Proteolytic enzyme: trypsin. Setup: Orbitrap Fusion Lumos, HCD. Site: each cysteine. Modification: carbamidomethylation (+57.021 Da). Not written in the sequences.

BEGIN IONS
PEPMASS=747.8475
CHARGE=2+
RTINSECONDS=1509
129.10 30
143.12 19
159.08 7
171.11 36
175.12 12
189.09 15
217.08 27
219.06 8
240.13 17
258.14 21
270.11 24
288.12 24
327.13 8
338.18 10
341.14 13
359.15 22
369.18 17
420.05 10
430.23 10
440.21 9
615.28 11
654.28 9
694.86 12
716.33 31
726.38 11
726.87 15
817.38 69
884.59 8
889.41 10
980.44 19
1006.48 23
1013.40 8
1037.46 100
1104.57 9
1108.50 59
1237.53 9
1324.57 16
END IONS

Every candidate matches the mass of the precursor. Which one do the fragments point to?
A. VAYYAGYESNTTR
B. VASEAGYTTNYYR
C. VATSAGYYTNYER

B, which is VASEAGYTTNYYR. The number of matched b and y ions is 3 for A, 12 for B and 4 for C.

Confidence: 99%
Peak annotations: {"143.12": "a2", "159.08": "internal AS", "171.11": "b2", "175.12": "y1", "189.09": "internal SE-CO", "217.08": "internal SE", "240.13": "b3-H2O", "258.14": "b3", "270.11": "internal ASE-H2O", "288.12": "internal ASE", "338.18": "y2", "359.15": "internal ASEA", "369.18": "b4-H2O", "440.21": "b5-H2O", "615.28": "y4", "716.33": "y5", "817.38": "y6", "980.44": "y7", "1037.46": "y8", "1108.50": "y9", "1237.53": "y10", "1324.57": "y11"}